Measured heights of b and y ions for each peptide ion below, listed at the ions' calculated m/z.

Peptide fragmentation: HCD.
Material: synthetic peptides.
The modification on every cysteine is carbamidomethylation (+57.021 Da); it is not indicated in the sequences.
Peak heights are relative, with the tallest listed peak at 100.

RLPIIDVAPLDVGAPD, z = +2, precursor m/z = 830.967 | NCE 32
231.0975	100	y2
270.1924	2	b2
302.1347	3	y3
439.7766	3	b8 2+
480.3293	2	b4
488.3029	2	b9 2+
593.4133	3	b5
602.3585	2	b11 2+
680.4034	1	b13 2+
708.4403	12	b6
783.3883	2	y8
807.5087	6	b7
878.5458	27	b8
1088.6826	3	b10
1203.7096	16	b11
1302.7780	3	b12
1359.7994	4	b13
1430.8365	27	b14

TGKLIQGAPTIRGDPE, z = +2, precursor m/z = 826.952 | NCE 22
245.1132	25	y2
287.1714	9	b3
400.2554	17	b4
513.3395	22	b5
573.2627	4	y5
618.8748	3	b12 2+
641.3981	16	b6
698.4196	4	b7
704.8990	100	b14 2+
747.9174	7	y14 2+
753.4254	3	b15 2+
769.4567	19	b8
776.4281	2	y15 2+
884.4472	25	y8
955.4843	5	y9
1012.5058	24	y10
1080.6411	2	b11
1140.5643	18	y11
1253.6484	10	y12
1366.7325	6	y13
1408.7906	11	b14

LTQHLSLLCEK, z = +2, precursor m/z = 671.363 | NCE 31
147.1128	32	y1
215.1390	13	b2
276.1554	21	y2
343.1976	5	b3
375.1967	3	y6 2+
436.1860	45	y3
480.2565	29	b4
500.2682	58	y8 2+
549.2701	26	y4
593.3406	26	b5
614.8214	50	y10 2+
662.3542	68	y5
680.3726	13	b6
749.3862	100	y6
793.4567	18	b7
862.4703	79	y7
906.5407	18	b8
999.5292	66	y8
1066.5714	8	b9
1127.5878	11	y9
1195.6140	8	b10
1228.6354	5	y10

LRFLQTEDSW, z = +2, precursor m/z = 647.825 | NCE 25
205.0972	69	y1
270.1924	10	b2
292.1292	51	y2
407.1561	11	y3
417.2609	3	b3
444.7505	2	b7 2+
502.2640	9	b8 2+
530.3449	23	b4
536.1987	5	y4
545.7800	15	b9 2+
637.2464	15	y5
658.4035	57	b5
759.4512	21	b6
765.3050	7	y6
888.4938	46	b7
1003.5208	70	b8
1025.4574	3	y8
1090.5527	100	b9
1181.5586	1	y9

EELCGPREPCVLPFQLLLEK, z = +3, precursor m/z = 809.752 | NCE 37
147.1128	23	y1
259.0925	80	b2
276.1554	20	y2
372.1765	13	b3
389.2395	33	y3
494.2973	24	y8 2+
502.3235	33	y4
532.2072	2	b4
534.7426	3	b9 2+
550.8394	2	y9 2+
614.7579	7	b10 2+
615.4076	26	y5
664.2921	3	b11 2+
743.4662	20	y6
842.3825	7	b7
890.5346	24	y7
920.0135	3	y15 2+
948.5242	6	y16 2+
971.4251	15	b8
987.5873	100	y8
1028.5396	6	y17 2+
1085.0815	3	y18 2+
1100.6714	15	y9
1228.5085	19	b10
1327.5769	16	b11
1440.6610	8	b12
1456.8232	2	y12

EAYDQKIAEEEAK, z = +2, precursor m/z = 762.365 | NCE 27
147.1128	45	y1
201.0870	35	b2
218.1499	97	y2
347.1925	31	y3
476.2351	50	y4
479.1772	26	b4
523.2798	43	y9 2+
580.7933	36	y10 2+
605.2777	28	y5
607.2358	29	b5
662.3250	88	y11 2+
676.3148	100	y6
697.8436	49	y12 2+
735.3308	18	b6
789.3989	95	y7
848.4149	46	b7
917.4938	64	y8
919.4520	21	b8
1045.5524	46	y9
1048.4945	27	b9
1160.5793	44	y10
1306.5797	27	b11
1377.6168	20	b12

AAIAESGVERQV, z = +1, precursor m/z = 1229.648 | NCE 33
246.1448	10	y2
256.1656	25	b3
327.2027	12	b4
402.2459	71	y3
456.2453	12	b5
531.2885	12	y4
543.2773	6	b6
600.2988	19	b7
630.3569	6	y5
687.3784	15	y6
699.3672	17	b8
774.4105	100	y7
828.4098	8	b9
903.4531	6	y8
974.4902	6	y9
984.5109	54	b10
1087.5742	2	y10
1112.5695	21	b11

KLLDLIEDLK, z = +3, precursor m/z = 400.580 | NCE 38
147.1128	81	y1
242.1863	24	b2
260.1969	100	y2
355.2704	31	b3
375.2238	18	y3
470.2973	43	b4
504.2664	44	y4
583.3813	31	b5
617.3505	11	y5

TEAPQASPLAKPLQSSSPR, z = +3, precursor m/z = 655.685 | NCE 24
231.0975	43	b2
302.1347	28	b3
436.2352	5	y8 2+
500.2827	2	y9 2+
533.2678	2	y5
598.2831	3	b6
640.8697	29	y12 2+
661.3264	2	y6
684.3857	24	y13 2+
685.3151	3	b7
719.9042	22	y14 2+
783.9335	10	y15 2+
832.4600	100	y16 2+
867.9785	47	y17 2+
871.4632	10	y8

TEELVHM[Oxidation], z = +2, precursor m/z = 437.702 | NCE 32
166.0532	14	y1
231.0975	58	b2
303.1122	100	y2
360.1401	11	b3
402.1806	32	y3
515.2646	17	y4
644.3073	37	y5
709.3515	7	b6
773.3498	9	y6